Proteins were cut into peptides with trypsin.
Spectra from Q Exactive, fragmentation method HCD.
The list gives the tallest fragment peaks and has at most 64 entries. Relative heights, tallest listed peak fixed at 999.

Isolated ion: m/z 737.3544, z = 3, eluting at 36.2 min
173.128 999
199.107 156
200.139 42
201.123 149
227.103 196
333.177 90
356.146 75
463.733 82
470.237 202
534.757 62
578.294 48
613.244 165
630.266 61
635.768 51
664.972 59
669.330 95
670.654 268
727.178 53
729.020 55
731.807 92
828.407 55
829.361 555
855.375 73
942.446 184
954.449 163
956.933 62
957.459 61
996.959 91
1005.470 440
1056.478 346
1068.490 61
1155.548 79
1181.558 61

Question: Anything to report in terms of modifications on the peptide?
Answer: Modified: yes (a diglycine remnant of ubiquitin on K8 and carbamidomethylation on C12).

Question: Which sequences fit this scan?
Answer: SIPEEEQK[+114.0429]VNIC[+57.0215]AQHGEK [confident, 99%]

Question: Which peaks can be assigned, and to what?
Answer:
173.128,a2
829.361,y7
1005.470,y16++
1056.478,y9
670.654,y16+++
470.237,y4
227.103,internal PE
942.446,y8
613.244,internal PEEEQ
199.107,internal PE-CO
201.123,b2
669.330,y6
996.959,y16-NH3++
333.177,y3
1155.548,y10
356.146,internal PEE